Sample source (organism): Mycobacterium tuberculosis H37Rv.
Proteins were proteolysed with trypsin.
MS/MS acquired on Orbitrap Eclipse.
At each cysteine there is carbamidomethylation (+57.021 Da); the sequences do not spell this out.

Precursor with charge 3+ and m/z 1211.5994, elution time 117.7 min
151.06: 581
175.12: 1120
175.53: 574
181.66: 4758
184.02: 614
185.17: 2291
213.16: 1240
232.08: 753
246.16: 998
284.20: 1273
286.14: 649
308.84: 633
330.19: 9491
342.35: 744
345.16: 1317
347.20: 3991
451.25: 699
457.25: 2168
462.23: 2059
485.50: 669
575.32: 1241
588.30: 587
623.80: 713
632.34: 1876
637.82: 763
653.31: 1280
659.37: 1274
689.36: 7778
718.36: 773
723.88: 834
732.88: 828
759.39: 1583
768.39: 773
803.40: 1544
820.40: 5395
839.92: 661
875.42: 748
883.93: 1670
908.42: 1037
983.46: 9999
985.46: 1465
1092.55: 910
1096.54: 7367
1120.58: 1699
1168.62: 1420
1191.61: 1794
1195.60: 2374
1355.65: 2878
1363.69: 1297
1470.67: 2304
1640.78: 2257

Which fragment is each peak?
175.12 is y(1); 246.16 is y(2); 347.20 is y(3); 462.23 is y(4); 575.32 is y(5); 632.34 is y(6); 689.36 is y(7); 820.40 is y(8); 983.46 is y(9); 1096.54 is y(10); 1195.60 is y(11); 1355.65 is y(12); 1470.67 is y(13); 1640.78 is y(15); 213.16 is b(2); 284.20 is b(3); 1120.58 is b(12); 1191.61 is b(13); 1363.69 is b(15); 732.88 is b(16)^2+; 768.39 is b(17)^2+; 883.93 is b(19)^2+; 637.82 is b(14)-H2O^2+; 723.88 is b(16)-H2O^2+; 759.39 is b(17)-H2O^2+; 875.42 is b(19)-NH3^2+; 185.17 is a(2); 232.08 is int. AC; 345.16 is int. CAL

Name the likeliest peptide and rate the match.
* VIAETGAGQHGVATATACALLGLDCVIYMGGIDTAR (0.99)

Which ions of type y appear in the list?
y1, y2, y3, y4, y5, y6, y7, y8, y9, y10, y11, y12, y13 and y15.

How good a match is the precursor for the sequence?
With a calculated m/z of 1211.6005, the error comes to -0.9 ppm.

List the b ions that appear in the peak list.
b2, b3, b12, b13, b15, b16, b17 and b19.